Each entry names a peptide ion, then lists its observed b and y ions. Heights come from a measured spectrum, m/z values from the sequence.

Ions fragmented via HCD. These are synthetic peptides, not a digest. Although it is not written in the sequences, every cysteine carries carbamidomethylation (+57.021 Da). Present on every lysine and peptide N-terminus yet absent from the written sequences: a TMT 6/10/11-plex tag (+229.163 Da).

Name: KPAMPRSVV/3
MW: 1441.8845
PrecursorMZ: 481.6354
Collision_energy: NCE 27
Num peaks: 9
118.086 3 y1
217.155 2 y2
294.218 100 b1^2+
378.263 5 b3^2+
428.739 13 y8^2+
443.783 20 b4^2+
557.341 6 y5
587.428 7 b1
856.471 41 y8

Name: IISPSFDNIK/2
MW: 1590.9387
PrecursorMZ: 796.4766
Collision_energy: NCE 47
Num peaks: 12
343.254 100 b1
376.276 35 y1
456.338 31 b2
489.360 11 y2
543.370 16 b3
603.403 13 y3
718.430 3 y4
727.455 3 b5
865.498 1 y5
952.530 1 y6
989.551 2 b7
1049.583 2 y7

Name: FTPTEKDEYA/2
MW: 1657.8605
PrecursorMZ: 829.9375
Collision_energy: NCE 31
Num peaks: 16
253.118 1 y2
377.239 51 b1
478.286 57 b2
581.847 13 b6^2+
591.298 2 y8^2+
639.361 100 b7^2+
641.822 3 y9^2+
676.387 3 b4
703.882 57 b8^2+
785.414 40 b9^2+
805.429 11 b5
854.446 13 y5
983.488 4 y6
1084.536 3 y7
1181.589 39 y8
1282.636 18 y9

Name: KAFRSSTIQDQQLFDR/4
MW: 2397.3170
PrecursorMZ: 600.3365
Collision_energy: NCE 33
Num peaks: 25
175.119 38 y1
290.146 9 y2
294.218 3 b1^2+
321.216 2 b4^3+
412.920 11 b7^3+
437.214 33 y3
450.615 11 b8^3+
493.301 39 b9^3+
531.644 100 b10^3+
550.298 41 y4
574.330 36 b11^3+
617.016 23 b12^3+
618.877 19 b7^2+
654.711 5 b13^3+
675.419 17 b8^2+
678.357 27 y5
739.448 11 b9^2+
742.076 6 b15^3+
796.962 23 b10^2+
806.416 17 y6
860.991 11 b11^2+
906.455 2 y15^2+
921.442 12 y7
925.020 5 b12^2+
1049.501 3 y8

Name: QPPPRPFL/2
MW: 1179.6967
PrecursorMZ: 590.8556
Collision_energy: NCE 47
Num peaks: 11
279.170 9 y2
358.229 100 b1
363.719 1 y6^2+
376.223 16 y3
403.248 10 b5^2+
455.282 9 b2
532.324 2 y4
629.377 8 y5
649.387 2 b4
726.430 11 y6
823.482 19 y7

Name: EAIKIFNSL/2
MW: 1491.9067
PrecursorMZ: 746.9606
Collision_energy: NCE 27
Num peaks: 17
219.134 3 y2
333.177 4 y3
359.213 32 b1
430.250 15 b2
450.800 30 b4^2+
480.245 3 y4
507.342 60 b5^2+
543.334 16 b3
580.876 69 b6^2+
593.329 2 y5
637.897 100 b7^2+
681.413 81 b8^2+
900.592 5 b4
950.587 14 y6
1013.676 5 b5
1134.708 14 y8
1160.744 2 b6

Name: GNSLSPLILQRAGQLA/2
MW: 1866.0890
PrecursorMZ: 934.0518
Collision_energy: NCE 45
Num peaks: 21
203.139 5 y2
287.192 44 b1
401.235 59 b2
488.267 100 b3
601.351 54 b4
615.357 12 y6
688.383 80 b5
704.927 2 b11^2+
743.416 9 y7
785.435 9 b6
832.986 2 b14^2+
856.500 12 y8
898.520 50 b7
969.584 5 y9
1011.604 18 b8
1082.668 3 y10
1124.688 4 b9
1179.721 18 y11
1266.753 9 y12
1379.837 5 y13
1466.869 3 y14

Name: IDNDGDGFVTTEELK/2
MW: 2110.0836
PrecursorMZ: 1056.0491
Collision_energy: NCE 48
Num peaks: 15
343.254 53 b1
376.276 64 y1
458.281 100 b2
489.360 28 y2
572.324 19 b3
618.402 10 y3
687.351 55 b4
744.373 8 b5
747.445 4 y4
848.493 3 y5
859.399 43 b6
916.421 31 b7
949.540 4 y6
1063.489 13 b8
1162.558 3 b9

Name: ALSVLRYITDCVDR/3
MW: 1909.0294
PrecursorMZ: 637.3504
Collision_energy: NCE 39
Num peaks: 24
175.119 100 y1
290.146 4 y2
301.207 13 b1
389.214 3 y3
414.291 9 b2
435.292 20 b6^2+
501.323 21 b3
516.824 4 b7^2+
549.245 50 y4
573.366 5 b8^2+
599.288 2 y9^2+
600.392 32 b4
623.890 5 b9^2+
655.830 1 y10^2+
664.272 9 y5
681.403 59 b10^2+
713.476 9 b5
748.880 3 y12^2+
761.418 10 b11^2+
765.320 19 y6
805.422 3 y13^2+
810.953 4 b12^2+
868.466 18 b13^2+
1041.467 9 y8

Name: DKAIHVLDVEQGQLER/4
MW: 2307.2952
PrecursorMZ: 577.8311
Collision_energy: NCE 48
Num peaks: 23
175.119 20 y1
304.162 5 y2
341.883 8 b5^3+
345.197 6 b1
351.731 11 b2^2+
374.906 1 b6^3+
387.250 60 b3^2+
417.246 5 y3
443.792 100 b4^2+
450.943 4 b8^3+
512.321 52 b5^2+
545.304 2 y4
561.855 5 b6^2+
602.326 10 y5
618.397 2 b7^2+
675.911 4 b8^2+
702.455 3 b2
730.384 5 y6
773.492 5 b3
859.427 3 y7
886.576 4 b4
958.495 2 y8
1073.522 2 y9

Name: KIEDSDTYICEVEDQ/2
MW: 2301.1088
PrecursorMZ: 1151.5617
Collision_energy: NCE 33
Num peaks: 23
147.076 14 y1
262.103 15 y2
391.146 5 y3
490.214 8 y4
587.428 12 b1
624.348 36 b7^2+
700.512 6 b2
705.879 94 b8^2+
762.422 68 b9^2+
779.288 6 y6
829.555 9 b3
842.437 45 b10^2+
906.958 100 b11^2+
944.582 24 b4
956.492 29 b12^2+
1021.014 15 b13^2+
1031.614 2 b5
1078.527 26 b14^2+
1146.641 21 b6
1247.688 10 b7
1410.752 22 b8
1523.836 19 b9
1812.909 2 b11

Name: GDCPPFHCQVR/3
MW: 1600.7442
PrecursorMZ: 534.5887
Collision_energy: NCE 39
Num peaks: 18
175.119 14 y1
274.187 2 y2
287.192 1 b1
350.171 15 y5^2+
402.219 28 b2
423.706 2 y6^2+
472.232 7 y7^2+
520.758 15 y8^2+
562.249 100 b3
600.774 4 y9^2+
659.302 4 b4
664.789 2 b9^2+
699.336 34 y5
756.355 1 b5
846.404 15 y6
903.423 9 b6
943.457 21 y7
1040.509 4 y8

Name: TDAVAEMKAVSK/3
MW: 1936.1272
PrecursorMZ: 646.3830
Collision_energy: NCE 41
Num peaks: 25
331.218 24 b1
376.276 39 y1
446.245 100 b2
463.308 62 y2
495.839 11 y5^2+
517.282 54 b3
561.359 27 y6^2+
562.376 31 y3
616.350 41 b4
625.881 8 y7^2+
633.413 47 y4
652.868 27 b8^2+
661.399 23 y8^2+
687.387 33 b5
688.386 37 b9^2+
710.934 6 y9^2+
737.921 12 b10^2+
746.452 29 y10^2+
781.437 6 b11^2+
803.966 8 y11^2+
816.430 42 b6
947.471 19 b7
990.671 7 y5
1121.712 6 y6
1321.791 9 y8